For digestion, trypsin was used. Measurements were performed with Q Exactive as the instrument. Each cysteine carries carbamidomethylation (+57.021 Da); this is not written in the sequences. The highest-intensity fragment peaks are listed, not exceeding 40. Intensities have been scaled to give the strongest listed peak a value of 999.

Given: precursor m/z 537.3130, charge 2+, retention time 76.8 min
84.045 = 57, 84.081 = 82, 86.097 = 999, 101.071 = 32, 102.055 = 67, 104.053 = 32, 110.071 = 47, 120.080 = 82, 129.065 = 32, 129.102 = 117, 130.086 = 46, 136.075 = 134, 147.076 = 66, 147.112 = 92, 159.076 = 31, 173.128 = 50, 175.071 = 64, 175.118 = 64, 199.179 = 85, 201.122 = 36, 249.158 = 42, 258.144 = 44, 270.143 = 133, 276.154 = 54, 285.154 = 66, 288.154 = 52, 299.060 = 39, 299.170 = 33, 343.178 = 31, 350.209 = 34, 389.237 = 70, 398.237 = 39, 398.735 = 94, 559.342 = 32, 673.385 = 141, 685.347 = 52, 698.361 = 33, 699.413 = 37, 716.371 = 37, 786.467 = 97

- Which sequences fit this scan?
  SSLINAVIEK 0.99

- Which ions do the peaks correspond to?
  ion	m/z
y1	147.112
y2	276.154
y3	389.237
y5	559.342
y6	673.385
y7	786.467
b2	175.071
b3	288.154
y1-H2O	129.102
y1-NH3	130.086
y2-H2O	258.144
b3-H2O	270.143
a2	147.076
SL-CO internal	173.128
SL internal	201.122
NAV internal	285.154
INA internal	299.170
INAV internal	398.237
E-H2O immonium	84.045
K-NH3 immonium	84.081
L/I immonium	86.097
E immonium	102.055

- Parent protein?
  Nuclear GTPase SLIP-GC-like (LOC115575308, A0A671XZ07), residues 188 to 197.

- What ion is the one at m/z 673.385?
  The ion y6 accounts for m/z 673.385: the last 6 residues (NAVIEK), charge 1+.

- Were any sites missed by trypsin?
  No.